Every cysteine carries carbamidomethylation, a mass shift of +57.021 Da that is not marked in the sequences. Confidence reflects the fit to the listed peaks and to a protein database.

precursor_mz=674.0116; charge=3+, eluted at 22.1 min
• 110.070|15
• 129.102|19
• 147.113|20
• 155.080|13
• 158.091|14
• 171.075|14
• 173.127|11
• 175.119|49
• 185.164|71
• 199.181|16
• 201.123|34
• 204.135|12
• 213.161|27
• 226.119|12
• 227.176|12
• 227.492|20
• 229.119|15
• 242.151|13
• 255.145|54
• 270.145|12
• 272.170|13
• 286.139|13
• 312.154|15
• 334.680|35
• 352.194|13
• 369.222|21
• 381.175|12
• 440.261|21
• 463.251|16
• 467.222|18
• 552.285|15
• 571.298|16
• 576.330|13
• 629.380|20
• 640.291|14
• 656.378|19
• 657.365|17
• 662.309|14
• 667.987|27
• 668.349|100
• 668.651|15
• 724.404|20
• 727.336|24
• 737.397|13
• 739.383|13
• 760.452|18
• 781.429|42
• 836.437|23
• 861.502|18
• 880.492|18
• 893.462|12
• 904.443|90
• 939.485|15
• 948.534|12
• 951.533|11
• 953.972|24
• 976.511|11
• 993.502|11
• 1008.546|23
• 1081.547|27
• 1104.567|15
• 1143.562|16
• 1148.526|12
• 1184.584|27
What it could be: {"IVAERPGTN[Deamidated]STGPAPMAPPR": "85%"}
Precursor error: -3.9 ppm
Explained intensity: 50%
Bond coverage: 12 of 19
Species: Bos taurus
Observed mass: 2019.013 Da
Fragment annotation:
• 110.070|15 ?
• 129.102|19 ?
• 147.113|20 ?
• 155.080|13 internal PG
• 158.091|14 y1-NH3+
• 171.075|14 ?
• 173.127|11 ?
• 175.119|49 y1+
• 185.164|71 a2+
• 199.181|16 ?
• 201.123|34 ?
• 204.135|12 ?
• 213.161|27 b2+
• 226.119|12 internal GPA
• 227.176|12 ?
• 227.492|20 ?
• 229.119|15 ?
• 242.151|13 ?
• 255.145|54 y2-NH3+
• 270.145|12 ?
• 272.170|13 y2+
• 286.139|13 ?
• 312.154|15 ?
• 334.680|35 y6++
• 352.194|13 y3-NH3+
• 369.222|21 y3+
• 381.175|12 ?
• 440.261|21 y4+
• 463.251|16 ?
• 467.222|18 ?
• 552.285|15 ?
• 571.298|16 y5+
• 576.330|13 ?
• 629.380|20 ?
• 640.291|14 ?
• 656.378|19 ?
• 657.365|17 ?
• 662.309|14 ?
• 667.987|27 ?
• 668.349|100 y6+
• 668.651|15 ?
• 724.404|20 ?
• 727.336|24 ?
• 737.397|13 ?
• 739.383|13 y7+
• 760.452|18 ?
• 781.429|42 ?
• 836.437|23 y8+
• 861.502|18 ?
• 880.492|18 ?
• 893.462|12 y9+
• 904.443|90 y18++
• 939.485|15 b9+
• 948.534|12 ?
• 951.533|11 ?
• 953.972|24 y19++
• 976.511|11 y10-H2O+
• 993.502|11 ?
• 1008.546|23 ?
• 1081.547|27 y11+
• 1104.567|15 ?
• 1143.562|16 ?
• 1148.526|12 ?
• 1184.584|27 b12+

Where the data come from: The analysed material came from Bos taurus. Recorded for this sample: strain: Holstein; material: rumen epithelium. Cleavage enzyme: trypsin. Instrument: Q Exactive HF, HCD.